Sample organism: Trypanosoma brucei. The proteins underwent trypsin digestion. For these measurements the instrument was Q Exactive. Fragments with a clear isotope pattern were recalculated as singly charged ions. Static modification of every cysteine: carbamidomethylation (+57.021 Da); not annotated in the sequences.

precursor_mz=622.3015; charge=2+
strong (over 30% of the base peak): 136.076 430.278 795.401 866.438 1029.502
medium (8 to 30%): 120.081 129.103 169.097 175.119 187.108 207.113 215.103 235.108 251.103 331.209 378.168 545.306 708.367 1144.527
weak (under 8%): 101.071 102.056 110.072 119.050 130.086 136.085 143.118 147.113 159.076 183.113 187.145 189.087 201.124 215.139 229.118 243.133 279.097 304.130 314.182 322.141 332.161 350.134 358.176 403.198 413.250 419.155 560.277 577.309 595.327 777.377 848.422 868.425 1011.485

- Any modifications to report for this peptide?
  No reportable modification.

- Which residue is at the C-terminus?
  The residue is arginine (R).

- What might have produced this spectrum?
  VDYASYDVGVR [very high]

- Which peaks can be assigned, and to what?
  175.119 -> y1 +R | 331.209 -> y3 +GV | 430.278 -> y4 +V | 545.306 -> y5 +D | 708.367 -> y6 +Y | 795.401 -> y7 +S | 866.438 -> y8 +A | 1029.502 -> y9 +Y | 1144.527 -> y10 +D | 215.103 -> b2 +VD | 378.168 -> b3 +Y | 314.182 -> y3-17 | 413.250 -> y4-17 | 848.422 -> y8-18 | 1011.485 -> y9-18 | 187.108 -> a2 | 159.076 -> internal AS | 207.113 -> internal YA-28 | 235.108 -> internal YA | 251.103 -> internal SY | 279.097 -> internal DY | 304.130 -> internal YAS-18 | 322.141 -> internal YAS | 350.134 -> internal DYA | 136.076 -> Y immonium

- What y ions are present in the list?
  y1, y3, y4, y5, y6, y7, y8, y9 and y10.

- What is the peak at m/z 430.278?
  The ion y4 gives the peak at m/z 430.278; it corresponds to the last 4 residues (VGVR), charge 1+.